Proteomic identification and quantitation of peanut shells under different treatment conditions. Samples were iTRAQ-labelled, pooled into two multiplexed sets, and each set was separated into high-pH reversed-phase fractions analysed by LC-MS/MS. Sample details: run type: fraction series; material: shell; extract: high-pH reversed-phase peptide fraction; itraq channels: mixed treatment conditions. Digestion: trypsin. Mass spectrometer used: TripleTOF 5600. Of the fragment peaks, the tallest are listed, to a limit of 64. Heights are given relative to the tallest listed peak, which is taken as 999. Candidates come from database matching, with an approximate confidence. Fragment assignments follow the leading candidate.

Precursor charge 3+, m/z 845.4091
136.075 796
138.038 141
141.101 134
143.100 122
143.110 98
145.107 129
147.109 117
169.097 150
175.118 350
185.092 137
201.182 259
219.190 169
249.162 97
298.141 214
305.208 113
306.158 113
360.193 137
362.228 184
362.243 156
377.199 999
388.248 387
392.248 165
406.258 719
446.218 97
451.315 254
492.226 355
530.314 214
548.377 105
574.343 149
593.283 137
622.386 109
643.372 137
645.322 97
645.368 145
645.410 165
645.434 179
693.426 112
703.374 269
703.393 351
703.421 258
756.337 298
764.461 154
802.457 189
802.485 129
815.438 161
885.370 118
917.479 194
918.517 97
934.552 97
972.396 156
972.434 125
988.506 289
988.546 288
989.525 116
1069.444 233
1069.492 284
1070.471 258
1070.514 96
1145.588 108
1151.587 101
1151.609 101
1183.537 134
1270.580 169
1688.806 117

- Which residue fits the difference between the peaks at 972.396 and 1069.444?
  A gap of 97.048 fits proline (P), residue mass 97.053.

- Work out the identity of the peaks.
  136.08: Y immonium | 141.10: internal PA-CO | 169.10: internal PA | 175.12: y1 | 185.09: internal PS | 305.21: whole tag | 306.16: y2 | 377.20: y3 | 406.26: b1 | 492.23: y4 | 574.34: b3 | 703.39: b4 | 756.34: y6 | 802.46: b5 | 885.37: y7 | 917.48: b6 | 972.40: y8 | 972.43: y17-NH3 2+ | 988.51: b7 | 1069.44: y9 | 1151.59: b8

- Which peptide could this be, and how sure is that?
  (itraq8)-TPAEVN(deam)AYLSNPSEYTN(deam)AMR, very strong, 99%